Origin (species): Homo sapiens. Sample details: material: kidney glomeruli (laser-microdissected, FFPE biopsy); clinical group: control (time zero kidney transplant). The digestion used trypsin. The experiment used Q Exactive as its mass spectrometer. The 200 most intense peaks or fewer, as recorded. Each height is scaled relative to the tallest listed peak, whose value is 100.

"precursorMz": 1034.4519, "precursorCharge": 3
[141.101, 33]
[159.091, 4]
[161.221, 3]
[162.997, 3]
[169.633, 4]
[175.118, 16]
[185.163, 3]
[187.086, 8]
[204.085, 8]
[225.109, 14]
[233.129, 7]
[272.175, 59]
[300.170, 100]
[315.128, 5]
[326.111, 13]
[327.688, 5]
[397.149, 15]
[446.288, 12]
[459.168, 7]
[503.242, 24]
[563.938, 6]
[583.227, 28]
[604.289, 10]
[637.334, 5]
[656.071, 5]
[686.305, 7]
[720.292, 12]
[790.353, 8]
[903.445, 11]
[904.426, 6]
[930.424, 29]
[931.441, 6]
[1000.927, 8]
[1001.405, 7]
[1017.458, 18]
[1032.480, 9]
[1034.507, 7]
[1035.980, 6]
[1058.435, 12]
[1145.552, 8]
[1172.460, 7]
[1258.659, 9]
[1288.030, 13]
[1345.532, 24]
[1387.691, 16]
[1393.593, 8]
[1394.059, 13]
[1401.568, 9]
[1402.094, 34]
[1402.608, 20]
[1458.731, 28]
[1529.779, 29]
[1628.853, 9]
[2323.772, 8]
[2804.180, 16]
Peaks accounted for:
imm. W 159.091
y1 175.118
a2 272.175
b2 300.170
y2 326.111
y3 397.149
y4 583.227
y5 720.292
y7 930.424
y17++ 1000.927
y8 1017.458
y18++ 1058.435
y24++ 1401.568
Hits:
1. LWLDNTENDLNQGDDHGFSPLHWAC[Trioxidation]R: low
Observed mass: 3100.334 Da